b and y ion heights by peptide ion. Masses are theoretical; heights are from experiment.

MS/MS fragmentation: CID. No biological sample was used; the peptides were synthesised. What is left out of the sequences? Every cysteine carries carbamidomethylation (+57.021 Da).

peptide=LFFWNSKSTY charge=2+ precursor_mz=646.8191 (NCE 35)
182.081 2 y1
261.160 37 b2
283.129 9 y2
293.148 1 y5^2+
350.169 1 y6^2+
370.161 5 y3
408.228 20 b3
443.209 1 y7^2+
462.242 3 b7^2+
498.256 12 y4
505.758 1 b8^2+
516.743 49 y8^2+
556.282 12 b9^2+
585.288 22 y5
590.277 6 y9^2+
594.307 12 b4
699.331 49 y6
708.350 10 b5
795.382 6 b6
885.410 58 y7
923.477 18 b7
1010.509 16 b8
1032.479 100 y8
1111.557 40 b9
1179.547 3 y9

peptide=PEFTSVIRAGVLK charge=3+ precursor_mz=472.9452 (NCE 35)
147.113 3 y1
180.136 1 y3^2+
208.647 1 y4^2+
227.103 19 b2
244.166 1 y5^2+
260.197 3 y2
322.216 1 y6^2+
359.265 1 y3
374.171 6 b3
378.758 1 y7^2+
416.287 1 y4
428.292 2 y8^2+
465.756 1 b8^2+
475.219 1 b4
487.324 2 y5
501.274 1 b9^2+
522.332 12 y10^2+
529.785 3 b10^2+
562.251 1 b5
579.319 11 b11^2+
595.866 100 y11^2+
635.861 7 b12^2+
643.425 3 y6
660.388 64 y12^2+
661.319 15 b6
756.509 3 y7
774.403 1 b7
855.577 1 y8
930.504 1 b8
942.609 2 y9
1001.541 1 b9
1043.657 1 y10
1058.563 1 b10
1157.631 2 b11

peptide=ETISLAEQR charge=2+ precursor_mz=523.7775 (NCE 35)
175.119 4 y1
231.098 3 b2
252.132 1 y4^2+
303.178 17 y2
344.182 3 b3
352.190 4 y6^2+
408.732 12 y7^2+
431.214 3 b4
432.220 43 y3
459.256 1 y8^2+
503.257 100 y4
544.298 5 b5
615.335 5 b6
616.341 24 y5
703.373 45 y6
744.377 3 b7
816.457 13 y7
872.436 2 b8
917.505 1 y8

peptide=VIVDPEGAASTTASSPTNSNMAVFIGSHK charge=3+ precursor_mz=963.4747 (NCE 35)
271.158 1 y5^2+
284.172 1 y2
312.228 1 b3
371.204 1 y3
394.227 1 y7^2+
427.255 5 b4
428.225 2 y4
429.745 1 y8^2+
495.265 1 y9^2+
524.308 1 b5
541.309 1 y5
552.287 1 y10^2+
595.803 1 y11^2+
652.824 1 y12^2+
653.350 1 b6
688.378 3 y6
703.348 1 y13^2+
710.372 1 b7
751.875 6 y14^2+
781.409 4 b8
787.446 2 y7
795.391 5 y15^2+
838.907 5 y16^2+
852.446 3 b9
858.483 2 y8
874.425 5 y17^2+
924.949 6 y18^2+
939.478 2 b10
975.473 4 y19^2+
989.524 1 y9
1018.989 14 y20^2+
1040.526 1 b11
1054.507 16 y21^2+
1090.026 4 y22^2+
1103.567 1 y10
1118.537 11 y23^2+
1141.573 1 b12
1183.058 4 y24^2+
1190.599 1 y11
1212.611 1 b13
1231.584 100 y25^2+
1289.098 43 y26^2+
1299.643 1 b14
1304.642 1 y12
1338.632 67 y27^2+
1371.656 1 b28^2+
1386.675 1 b15
1395.174 1 y28^2+
1405.689 1 y13
1483.728 1 b16
1502.742 2 y14
1584.775 1 b17
1589.774 1 y15
1676.806 1 y16
1747.843 1 y17
1785.850 1 b19
1848.891 1 y18
1949.939 1 y19

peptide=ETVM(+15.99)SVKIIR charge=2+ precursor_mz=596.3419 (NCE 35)
175.119 3 y1
231.098 1 b2
288.203 7 y2
314.729 1 y5^2+
330.166 1 b3
358.245 1 y6^2+
396.202 1 b7^2+
401.287 12 y3
431.763 10 y7^2+
452.744 1 b8^2+
477.201 1 b4
481.297 19 y8^2+
509.286 1 b9^2+
529.382 18 y4
531.821 9 y9^2+
564.233 100 b5
628.450 8 y5
663.302 1 b6
715.482 19 y6
791.397 1 b7
862.518 9 y7
904.481 2 b8
961.586 2 y8
1017.565 3 b9
1062.634 1 y9

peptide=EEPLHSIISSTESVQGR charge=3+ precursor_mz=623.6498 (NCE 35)
175.119 1 y1
230.137 1 y4^2+
232.140 7 y2
259.092 5 b2
273.653 2 y5^2+
303.648 1 b5^2+
338.175 2 y6^2+
347.164 1 b6^2+
356.145 1 b3
360.199 21 y3
403.706 2 b7^2+
432.215 2 y8^2+
459.267 20 y4
460.248 9 b8^2+
469.229 1 b4
475.731 7 y9^2+
503.764 7 b9^2+
532.273 26 y10^2+
546.299 35 y5
547.280 15 b10^2+
597.804 17 b11^2+
606.288 100 b5
632.331 3 y12^2+
662.325 17 b12^2+
675.342 25 y6
693.320 5 b6
705.841 8 b13^2+
755.375 8 b14^2+
757.402 3 y14^2+
776.390 10 y7
805.928 13 y15^2+
806.404 15 b7
819.404 17 b15^2+
847.915 3 b16^2+
863.422 7 y8
870.450 24 y16^2+
919.488 6 b8
950.454 7 y9
1006.520 3 b9
1063.538 3 y10
1093.552 1 b10
1176.622 1 y11
1194.600 1 b11
1323.643 1 b12

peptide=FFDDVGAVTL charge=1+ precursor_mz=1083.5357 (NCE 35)
332.218 1 y3
403.255 1 y4
410.171 2 b3
460.277 1 y5
525.198 5 b4
559.345 2 y6
624.266 8 b5
674.372 1 y7
681.288 3 b6
752.325 24 b7
789.399 1 y8
851.393 100 b8
936.467 1 y9
952.441 46 b9

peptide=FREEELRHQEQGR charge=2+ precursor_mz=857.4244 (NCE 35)
304.177 22 b2
360.199 32 y3
433.219 37 b3
489.242 12 y4
512.276 2 y8^2+
549.278 3 b8^2+
562.262 77 b4
613.307 8 b9^2+
617.300 14 y5
641.318 15 y10^2+
677.829 35 b10^2+
691.305 67 b5
705.840 20 y11^2+
741.858 2 b11^2+
754.359 80 y6
770.369 100 b12^2+
783.890 1 y12^2+
804.389 13 b6
910.460 5 y7
960.490 28 b7
1023.544 41 y8
1097.549 3 b8
1152.587 40 y9
1225.607 13 b9
1281.629 30 y10
1354.650 34 b10
1410.672 4 y11
1482.708 7 b11
1539.730 17 b12

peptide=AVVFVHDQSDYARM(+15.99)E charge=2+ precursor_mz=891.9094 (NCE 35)
270.181 8 b3
417.250 33 b4
444.182 4 y7^2+
451.197 11 y3
492.251 1 b9^2+
508.211 1 y8^2+
516.318 21 b5
522.234 14 y4
631.296 6 b11^2+
634.254 58 y10^2+
653.377 38 b6
683.788 32 y11^2+
685.297 84 y5
757.322 45 y12^2+
768.404 46 b7
800.324 27 y6
806.857 66 y13^2+
818.383 55 b14^2+
856.391 31 y14^2+
896.462 3 b8
983.495 10 b9
1015.415 41 y8
1098.521 82 b10
1130.442 71 y9
1261.585 15 b11
1267.501 100 y10
1332.622 20 b12
1366.569 30 y11
1488.723 5 b13
1513.638 11 y12
1612.706 1 y13